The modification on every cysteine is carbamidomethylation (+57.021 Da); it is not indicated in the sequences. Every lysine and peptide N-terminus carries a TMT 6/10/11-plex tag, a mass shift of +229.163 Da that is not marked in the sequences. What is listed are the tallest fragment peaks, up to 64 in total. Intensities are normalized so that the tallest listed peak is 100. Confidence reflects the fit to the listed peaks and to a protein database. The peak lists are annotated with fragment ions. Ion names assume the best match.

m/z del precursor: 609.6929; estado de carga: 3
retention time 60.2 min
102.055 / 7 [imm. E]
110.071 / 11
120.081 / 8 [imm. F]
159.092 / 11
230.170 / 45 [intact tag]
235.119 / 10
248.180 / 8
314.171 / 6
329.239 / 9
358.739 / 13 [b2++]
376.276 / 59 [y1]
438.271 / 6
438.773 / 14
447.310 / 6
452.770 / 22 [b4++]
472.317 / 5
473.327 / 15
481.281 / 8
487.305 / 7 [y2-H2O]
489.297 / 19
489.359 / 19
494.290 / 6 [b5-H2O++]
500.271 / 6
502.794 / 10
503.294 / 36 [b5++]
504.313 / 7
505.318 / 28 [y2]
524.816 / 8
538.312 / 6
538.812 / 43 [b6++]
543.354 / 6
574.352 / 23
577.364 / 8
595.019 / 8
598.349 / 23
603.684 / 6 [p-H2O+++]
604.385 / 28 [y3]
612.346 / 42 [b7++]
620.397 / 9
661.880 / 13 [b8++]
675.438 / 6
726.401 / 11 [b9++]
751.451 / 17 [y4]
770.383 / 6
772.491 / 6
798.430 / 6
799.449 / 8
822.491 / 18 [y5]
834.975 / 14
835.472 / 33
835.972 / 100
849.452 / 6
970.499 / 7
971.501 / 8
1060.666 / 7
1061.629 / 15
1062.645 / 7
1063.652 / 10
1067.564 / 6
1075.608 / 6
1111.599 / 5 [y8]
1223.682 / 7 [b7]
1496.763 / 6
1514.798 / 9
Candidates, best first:
- KEGMTAFVEK (confidence 0.99)
Mods: only the fixed ones | Chemical formula: C74[13C]12H142N15[15N]3O22S | Theoretical neutral mass: 1826.0580 Da | Mass error: -0.6 ppm | Cleavages seen: 7 of 9 | Protein's organism: Felis catus | Stretches of unproven order: K1-E2, G3-M4

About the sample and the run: Species of origin: Felis catus. Sample conditions: material: kidney medulla. Protein cleavage by trypsin. The instrument in this experiment was Orbitrap Fusion Lumos.